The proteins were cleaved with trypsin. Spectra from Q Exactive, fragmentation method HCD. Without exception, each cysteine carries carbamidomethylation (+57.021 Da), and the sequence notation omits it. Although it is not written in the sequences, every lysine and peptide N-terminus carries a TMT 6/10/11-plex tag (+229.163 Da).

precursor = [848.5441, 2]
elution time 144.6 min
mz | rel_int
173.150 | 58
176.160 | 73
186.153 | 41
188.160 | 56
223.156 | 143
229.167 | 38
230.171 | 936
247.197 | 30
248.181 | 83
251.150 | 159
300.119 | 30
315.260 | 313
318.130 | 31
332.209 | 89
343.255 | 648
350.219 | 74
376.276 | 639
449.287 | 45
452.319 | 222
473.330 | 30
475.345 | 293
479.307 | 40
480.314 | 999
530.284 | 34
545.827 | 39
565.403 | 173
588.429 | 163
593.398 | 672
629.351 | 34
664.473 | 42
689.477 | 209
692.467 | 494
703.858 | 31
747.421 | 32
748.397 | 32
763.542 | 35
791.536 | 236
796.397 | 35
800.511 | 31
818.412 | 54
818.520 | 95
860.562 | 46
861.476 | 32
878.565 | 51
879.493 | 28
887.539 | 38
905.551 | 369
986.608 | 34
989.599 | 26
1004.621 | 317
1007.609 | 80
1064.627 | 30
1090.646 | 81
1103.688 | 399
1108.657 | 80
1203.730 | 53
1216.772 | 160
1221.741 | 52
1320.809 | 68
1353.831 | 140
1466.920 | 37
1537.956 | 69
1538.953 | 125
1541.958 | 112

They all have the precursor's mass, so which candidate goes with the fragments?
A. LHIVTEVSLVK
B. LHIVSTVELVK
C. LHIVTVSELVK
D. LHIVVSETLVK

Option D: LHIVVSETLVK. Totals of matched b and y ions: 14 for A, 14 for B, 14 for C and 20 for D.

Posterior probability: 0.99
Fragment matches: 223.156 int. HI-CO; 230.171 tag ion; 251.150 int. HI; 300.119 int. SET-H2O; 315.260 a1; 318.130 int. SET; 343.255 b1; 350.219 int. HIV; 376.276 y1; 449.287 int. HIVV; 452.319 a2; 475.345 y2; 480.314 b2; 545.827 b8-H2O++; 565.403 a3; 588.429 y3; 593.398 b3; 664.473 a4; 689.477 y4; 692.467 b4; 763.542 a5; 791.536 b5; 800.511 y5-H2O; 818.520 y5; 860.562 b6-H2O; 878.565 b6; 887.539 y6-H2O; 905.551 y6; 986.608 y7-H2O; 989.599 b7-H2O; 1004.621 y7; 1007.609 b7; 1090.646 b8-H2O; 1103.688 y8; 1108.657 b8; 1203.730 b9-H2O; 1216.772 y9; 1221.741 b9; 1320.809 b10; 1353.831 y10